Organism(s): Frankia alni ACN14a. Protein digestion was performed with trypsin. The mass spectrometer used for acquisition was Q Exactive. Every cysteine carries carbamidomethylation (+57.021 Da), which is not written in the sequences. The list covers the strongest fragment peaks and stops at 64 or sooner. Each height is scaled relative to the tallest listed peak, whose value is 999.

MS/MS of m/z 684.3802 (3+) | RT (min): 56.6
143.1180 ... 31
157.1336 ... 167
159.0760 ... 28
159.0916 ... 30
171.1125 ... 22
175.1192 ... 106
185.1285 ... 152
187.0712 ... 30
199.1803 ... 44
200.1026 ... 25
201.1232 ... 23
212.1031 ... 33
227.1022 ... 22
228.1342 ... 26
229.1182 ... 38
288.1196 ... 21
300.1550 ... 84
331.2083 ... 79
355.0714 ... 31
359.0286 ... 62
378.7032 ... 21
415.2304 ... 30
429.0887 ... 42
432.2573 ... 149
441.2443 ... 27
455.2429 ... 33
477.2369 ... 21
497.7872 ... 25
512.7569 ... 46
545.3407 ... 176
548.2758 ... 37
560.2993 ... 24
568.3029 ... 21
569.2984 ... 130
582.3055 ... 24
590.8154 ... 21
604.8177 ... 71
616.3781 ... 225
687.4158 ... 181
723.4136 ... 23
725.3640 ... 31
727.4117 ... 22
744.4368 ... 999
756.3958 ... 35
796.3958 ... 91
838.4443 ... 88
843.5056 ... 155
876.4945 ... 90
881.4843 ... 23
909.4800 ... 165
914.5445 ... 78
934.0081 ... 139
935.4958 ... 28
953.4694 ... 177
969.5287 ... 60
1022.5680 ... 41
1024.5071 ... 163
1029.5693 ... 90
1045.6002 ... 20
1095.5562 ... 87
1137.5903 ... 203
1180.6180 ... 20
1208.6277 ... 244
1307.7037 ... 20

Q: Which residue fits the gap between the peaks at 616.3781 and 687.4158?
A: Gap: 71.0377 | Match: alanine (A) | Residue mass: 71.0371

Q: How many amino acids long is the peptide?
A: It contains 21 residues.

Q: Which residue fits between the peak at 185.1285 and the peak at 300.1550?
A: Spacing 115.0265 -> aspartate (D), residue mass 115.0269.

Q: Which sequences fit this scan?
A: LADGGRPELLDAVGAALTGVR
Probability: 99%
Lower-ranked matches: none close

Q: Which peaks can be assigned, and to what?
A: 143.12 = int(AV-CO), 157.13 = a2, 159.08 = int(TG), 171.11 = int(AV), 175.12 = y1, 185.13 = b2, 187.07 = int(AD), 200.10 = int(GAA), 201.12 = int(LD-CO), 227.10 = int(PE), 228.13 = int(AVG), 229.12 = int(LD), 300.16 = b3, 331.21 = y3, 415.23 = y4-NH3, 432.26 = y4, 455.24 = b9++, 545.34 = y5, 560.30 = b11-H2O++, 569.30 = b11++, 604.82 = b12++, 616.38 = y6, 687.42 = y7, 727.41 = y8-NH3, 744.44 = y8, 796.40 = b8, 843.51 = y9, 876.49 = y18++, 881.48 = a9, 909.48 = b9, 914.54 = y10, 934.01 = y19++, 969.53 = y20++, 1022.57 = b10, 1029.57 = y11, 1137.59 = b11, 1208.63 = b12, 1307.70 = b13

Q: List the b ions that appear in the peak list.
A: b2, b3, b8, b9, b10, b11, b12 and b13.

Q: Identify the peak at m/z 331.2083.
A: Identity of m/z 331.2083: y3 - the last 3 residues (GVR), charge 1+.

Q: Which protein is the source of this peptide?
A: Valine--tRNA ligase (valS, Q0RP11), residues 825 to 845.